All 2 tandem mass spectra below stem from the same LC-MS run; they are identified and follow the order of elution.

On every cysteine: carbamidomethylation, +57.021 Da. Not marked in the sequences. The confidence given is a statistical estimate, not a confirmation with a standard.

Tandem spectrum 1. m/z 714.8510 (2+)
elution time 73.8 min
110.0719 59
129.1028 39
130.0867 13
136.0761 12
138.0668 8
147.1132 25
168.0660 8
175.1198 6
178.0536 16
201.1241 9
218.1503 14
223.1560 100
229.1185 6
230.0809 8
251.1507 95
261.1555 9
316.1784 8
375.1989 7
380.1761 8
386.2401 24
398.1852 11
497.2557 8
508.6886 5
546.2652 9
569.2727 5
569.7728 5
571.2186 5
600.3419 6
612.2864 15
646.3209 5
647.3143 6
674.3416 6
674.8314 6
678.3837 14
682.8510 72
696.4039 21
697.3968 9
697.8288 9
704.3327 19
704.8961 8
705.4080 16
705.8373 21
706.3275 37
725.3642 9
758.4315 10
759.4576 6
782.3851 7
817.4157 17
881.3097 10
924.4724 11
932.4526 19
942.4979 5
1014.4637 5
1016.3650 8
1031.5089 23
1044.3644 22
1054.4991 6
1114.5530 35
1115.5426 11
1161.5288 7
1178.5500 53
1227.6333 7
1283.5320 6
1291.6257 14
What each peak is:
y1 +K: 147.1132
y2 +N: 261.1555
y3 +N: 375.1989
y5 +GN: 546.2652
y6 +T: 647.3143
y7 +G: 704.3327
y8 +L: 817.4157
y9 +D: 932.4526
y10 +V: 1031.5089
y11 +M[+15.9949]: 1178.5500
y12 +I: 1291.6257
y12++: 646.3209
b2 +HI: 251.1507
b3 +M[+15.9949]: 398.1852
b4 +V: 497.2557
b5 +D: 612.2864
b6 +L: 725.3642
b7 +G: 782.3851
b10 +TGN: 1054.4991
y1-H2O: 129.1028
y1-NH3: 130.0867
y11-CH4SO: 1114.5530
y11-NH3: 1161.5288
y12-CH4SO: 1227.6333
b3-H2O: 380.1761
a2: 223.1560
parent-CH4SO++: 682.8510
parent-H2O++: 705.8373
parent-NH3++: 706.3275
int. DL-CO: 201.1241
int. DL: 229.1185
Imm-H: 110.0719
What it could be: {"HIM[+15.9949]VDLGTGNNNK": "99%"}
Calculated mass: 1427.6827 Da
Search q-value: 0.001
Residues the ladder does not order: G9-N10

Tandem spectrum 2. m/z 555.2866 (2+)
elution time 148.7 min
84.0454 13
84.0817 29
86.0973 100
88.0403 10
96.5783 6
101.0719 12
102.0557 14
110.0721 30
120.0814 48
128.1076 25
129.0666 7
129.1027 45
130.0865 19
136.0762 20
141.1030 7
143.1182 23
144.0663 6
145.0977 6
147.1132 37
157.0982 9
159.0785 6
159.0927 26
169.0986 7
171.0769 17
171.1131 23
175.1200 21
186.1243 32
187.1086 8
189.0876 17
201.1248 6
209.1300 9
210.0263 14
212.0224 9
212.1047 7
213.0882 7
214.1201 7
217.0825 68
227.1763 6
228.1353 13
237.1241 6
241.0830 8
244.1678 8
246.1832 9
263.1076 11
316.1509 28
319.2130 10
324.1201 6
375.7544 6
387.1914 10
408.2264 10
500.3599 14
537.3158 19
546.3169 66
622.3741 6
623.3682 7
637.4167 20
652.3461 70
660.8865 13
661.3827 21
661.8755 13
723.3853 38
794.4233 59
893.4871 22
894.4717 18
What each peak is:
y1 +K: 147.1132
y4 +GGF: 408.2264
y6 +PF: 652.3461
y7 +A: 723.3853
y8 +A: 794.4233
y9 +V: 893.4871
b2 +TD: 217.0825
b3 +V: 316.1509
b4 +A: 387.1914
y1-H2O: 129.1027
y1-NH3: 130.0865
a2: 189.0876
Imm-K-NH3: 84.0817
Imm-D: 88.0403
Imm-F: 120.0814
What it could be: {"TDVAAPFGGFK": "90%"}
Calculated mass: 1108.5553 Da
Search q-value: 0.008
Residues the ladder does not order: T1-D2, P6-F7, G8-F10

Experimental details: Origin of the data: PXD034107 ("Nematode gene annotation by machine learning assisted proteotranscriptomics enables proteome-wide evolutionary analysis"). In terms of species, the sample is from Caenorhabditis elegans. 75 µg protein per species run on 4-12% Bis-Tris gel, eight slices, in-gel trypsin digestion, C18 StageTip desalting; nanoLC C18 reversed phase, DDA HCD on Q Exactive Plus or Exploris 480, positive mode. Experimental condition: fraction: gel slice 7. The protease here was trypsin. Note that fragmentation was by HCD.